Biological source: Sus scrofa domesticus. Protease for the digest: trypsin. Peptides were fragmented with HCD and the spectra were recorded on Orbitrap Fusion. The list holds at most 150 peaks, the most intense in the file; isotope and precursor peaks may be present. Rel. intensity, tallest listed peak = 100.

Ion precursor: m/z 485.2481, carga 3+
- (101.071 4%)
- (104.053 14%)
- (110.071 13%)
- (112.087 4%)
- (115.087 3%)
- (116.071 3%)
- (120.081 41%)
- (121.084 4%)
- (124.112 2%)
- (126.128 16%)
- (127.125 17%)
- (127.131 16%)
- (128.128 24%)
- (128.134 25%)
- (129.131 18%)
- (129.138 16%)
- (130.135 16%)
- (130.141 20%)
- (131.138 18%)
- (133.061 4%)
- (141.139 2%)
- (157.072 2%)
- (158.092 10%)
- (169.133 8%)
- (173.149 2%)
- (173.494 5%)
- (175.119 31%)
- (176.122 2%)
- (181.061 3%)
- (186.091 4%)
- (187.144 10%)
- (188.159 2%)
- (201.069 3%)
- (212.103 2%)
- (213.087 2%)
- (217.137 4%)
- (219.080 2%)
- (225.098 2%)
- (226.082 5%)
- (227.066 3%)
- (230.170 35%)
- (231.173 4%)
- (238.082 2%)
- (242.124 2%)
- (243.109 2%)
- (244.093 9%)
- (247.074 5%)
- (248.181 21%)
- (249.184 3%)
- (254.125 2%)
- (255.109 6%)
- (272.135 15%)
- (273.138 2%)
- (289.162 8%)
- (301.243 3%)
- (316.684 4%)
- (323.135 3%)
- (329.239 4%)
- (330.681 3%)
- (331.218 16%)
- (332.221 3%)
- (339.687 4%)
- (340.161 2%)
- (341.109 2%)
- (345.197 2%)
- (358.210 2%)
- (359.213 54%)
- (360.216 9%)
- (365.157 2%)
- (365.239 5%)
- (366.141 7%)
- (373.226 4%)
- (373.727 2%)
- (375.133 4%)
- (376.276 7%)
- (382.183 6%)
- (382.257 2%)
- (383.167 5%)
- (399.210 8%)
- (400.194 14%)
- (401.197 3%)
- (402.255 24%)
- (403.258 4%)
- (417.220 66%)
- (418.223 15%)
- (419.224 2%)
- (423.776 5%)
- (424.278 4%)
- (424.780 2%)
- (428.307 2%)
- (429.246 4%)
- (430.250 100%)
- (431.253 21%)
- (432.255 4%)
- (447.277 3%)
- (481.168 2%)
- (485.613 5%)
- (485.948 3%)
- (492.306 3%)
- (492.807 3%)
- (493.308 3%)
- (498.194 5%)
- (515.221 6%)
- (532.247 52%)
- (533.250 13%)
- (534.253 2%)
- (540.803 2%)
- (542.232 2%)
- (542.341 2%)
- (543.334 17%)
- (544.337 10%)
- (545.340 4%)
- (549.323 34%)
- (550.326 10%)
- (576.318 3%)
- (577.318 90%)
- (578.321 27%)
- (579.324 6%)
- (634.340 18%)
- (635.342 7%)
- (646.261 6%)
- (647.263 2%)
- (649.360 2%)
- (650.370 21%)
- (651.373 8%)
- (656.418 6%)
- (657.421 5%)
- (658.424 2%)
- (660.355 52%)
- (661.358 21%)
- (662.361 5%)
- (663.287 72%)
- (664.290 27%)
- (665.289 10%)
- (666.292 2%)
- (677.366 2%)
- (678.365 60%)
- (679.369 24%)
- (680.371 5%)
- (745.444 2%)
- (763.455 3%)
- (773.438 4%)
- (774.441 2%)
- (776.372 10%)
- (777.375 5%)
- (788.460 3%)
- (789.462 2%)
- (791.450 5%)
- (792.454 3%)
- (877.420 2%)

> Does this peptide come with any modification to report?
Yes, specifically a TMT 6/10/11-plex tag on the N-terminus.

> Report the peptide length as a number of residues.
Residue count: 10.

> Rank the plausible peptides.
[TMT6plex]-EAFTIMDQNR - highly likely, 90%; [TMT6plex]-EAFTLMDQNR - less likely, 5%
Leucine and isoleucine cannot be told apart here.

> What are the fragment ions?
{"101.071": "imm. Q", "104.053": "imm. M", "112.087": "imm. R-NH3", "120.081": "imm. F", "121.084": "imm. F M+1", "126.128": "reporter ion", "127.125": "reporter ion", "127.131": "reporter ion", "128.128": "reporter ion", "128.134": "reporter ion", "129.131": "reporter ion", "129.138": "reporter ion", "130.135": "reporter ion", "130.141": "reporter ion", "131.138": "reporter ion", "158.092": "y1-NH3", "175.119": "y1", "176.122": "y1 M+1", "219.080": "int. MD-CO", "230.170": "cleaved tag", "231.173": "cleaved tag M+1", "243.109": "int. QN", "244.093": "int. DQ", "247.074": "int. MD", "272.135": "y2-NH3", "273.138": "y2-NH3 M+1", "289.162": "y2", "331.218": "a1", "332.221": "a1 M+1", "359.213": "b1", "360.216": "b1 M+1", "375.133": "int. MDQ", "399.210": "y3-H2O", "400.194": "y3-NH3", "401.197": "y3-NH3 M+1", "402.255": "a2", "403.258": "a2 M+1", "417.220": "y3", "418.223": "y3 M+1", "419.224": "y3 M+2", "430.250": "b2", "431.253": "b2 M+1", "432.255": "b2 M+2", "515.221": "y4-NH3", "532.247": "y4", "533.250": "y4 M+1", "534.253": "y4 M+2", "549.323": "a3", "550.326": "a3 M+1", "577.318": "b3", "578.321": "b3 M+1", "579.324": "b3 M+2", "646.261": "y5-NH3", "647.263": "y5-NH3 M+1", "650.370": "a4", "651.373": "a4 M+1", "660.355": "b4-H2O", "661.358": "b4-H2O M+1", "662.361": "b4-H2O M+2", "663.287": "y5", "664.290": "y5 M+1", "665.289": "y5 M+2", "666.292": "y5 M+3", "678.365": "b4", "679.369": "b4 M+1", "680.371": "b4 M+2", "763.455": "a5", "773.438": "b5-H2O", "774.441": "b5-H2O M+1", "776.372": "y6", "777.375": "y6 M+1", "791.450": "b5", "792.454": "b5 M+1", "877.420": "y7"}

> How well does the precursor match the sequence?
Expected m/z 485.2484; deviation -0.6 ppm.

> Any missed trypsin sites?
None were missed.